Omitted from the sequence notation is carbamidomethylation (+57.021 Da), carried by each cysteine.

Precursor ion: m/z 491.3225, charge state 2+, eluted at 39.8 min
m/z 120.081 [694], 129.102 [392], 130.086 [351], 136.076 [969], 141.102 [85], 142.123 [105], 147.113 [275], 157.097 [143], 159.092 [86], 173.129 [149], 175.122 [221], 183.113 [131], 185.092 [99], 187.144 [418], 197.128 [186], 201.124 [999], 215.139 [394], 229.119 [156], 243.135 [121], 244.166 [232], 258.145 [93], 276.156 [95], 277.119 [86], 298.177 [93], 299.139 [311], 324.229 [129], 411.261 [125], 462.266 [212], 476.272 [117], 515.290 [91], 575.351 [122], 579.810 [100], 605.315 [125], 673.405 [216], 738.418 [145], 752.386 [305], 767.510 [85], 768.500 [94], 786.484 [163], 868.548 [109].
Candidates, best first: {"ITSPLIIPK": "secure"}
Modifications: none | Formula: C47H84N10O12 | Calculated monoisotopic mass: 980.6270 Da | Mass error: +3.5 ppm | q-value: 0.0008
Ions assigned: 187.144 = a(2); 215.139 = b(2); 129.102 = y(1)-H2O; 130.086 = y(1)-NH3; 147.113 = y(1); 244.166 = y(2); 197.128 = b(2)-H2O; 324.229 = internal PLI; 411.261 = internal SPLI; 868.548 = y(8); 298.177 = internal SPL; 767.510 = y(7)

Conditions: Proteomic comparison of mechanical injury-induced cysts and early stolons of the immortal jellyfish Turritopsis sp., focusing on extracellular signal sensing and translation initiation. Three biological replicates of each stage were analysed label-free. Sample details: organism: Turritopsis sp; material: early stolon; treatment: mechanical injury. The digest was prepared with trypsin. Instrument: LTQ Orbitrap, HCD.